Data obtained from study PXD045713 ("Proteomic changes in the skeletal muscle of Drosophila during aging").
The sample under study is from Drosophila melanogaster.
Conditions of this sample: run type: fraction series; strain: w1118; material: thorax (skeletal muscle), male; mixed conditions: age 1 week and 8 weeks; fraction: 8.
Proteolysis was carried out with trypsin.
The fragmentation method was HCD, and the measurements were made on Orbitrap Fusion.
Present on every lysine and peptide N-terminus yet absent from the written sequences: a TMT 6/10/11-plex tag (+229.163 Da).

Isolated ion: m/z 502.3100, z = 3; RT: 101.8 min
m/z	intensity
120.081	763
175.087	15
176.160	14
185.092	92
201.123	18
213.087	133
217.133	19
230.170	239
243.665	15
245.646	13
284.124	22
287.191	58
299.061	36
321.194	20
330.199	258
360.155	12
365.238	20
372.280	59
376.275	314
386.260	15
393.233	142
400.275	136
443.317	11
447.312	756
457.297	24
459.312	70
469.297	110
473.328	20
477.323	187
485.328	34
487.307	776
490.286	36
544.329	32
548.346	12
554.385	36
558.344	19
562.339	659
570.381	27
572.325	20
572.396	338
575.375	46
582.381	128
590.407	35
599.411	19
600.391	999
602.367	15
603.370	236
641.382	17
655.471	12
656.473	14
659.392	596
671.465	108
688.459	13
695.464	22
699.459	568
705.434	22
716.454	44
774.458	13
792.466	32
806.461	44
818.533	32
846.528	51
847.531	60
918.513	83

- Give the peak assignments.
  120.081 imm(F) | 185.092 PD-CO internal | 201.123 LS internal | 213.087 PD internal | 230.170 tag ion | 284.124 PDA internal | 287.191 b1+ | 321.194 y4-H2O++ | 330.199 y4++ | 360.155 FPD internal | 372.280 a2+ | 376.275 y1+ | 400.275 b2+ | 447.312 y2+ | 459.312 a3+ | 469.297 b3-H2O+ | 487.307 b3+ | 544.329 y3-H2O+ | 562.339 y3+ | 572.396 a4+ | 582.381 b4-H2O+ | 600.391 b4+ | 641.382 y4-H2O+ | 659.392 y4+ | 671.465 a5+ | 699.459 b5+ | 806.461 y5+ | 818.533 a6+ | 846.528 b6+

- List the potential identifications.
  {"GLSIVFPDAK": "secure, 99%"}
Apparently also in the isolation window: YPLLSDLTK/3 at m/z 503.31, with 477.323 y2+ | 490.286 b2+ | 590.407 y3+ | 603.370 b3+ | 705.434 y4+ | 716.454 b4+ | 792.466 y5+ | 918.513 b6+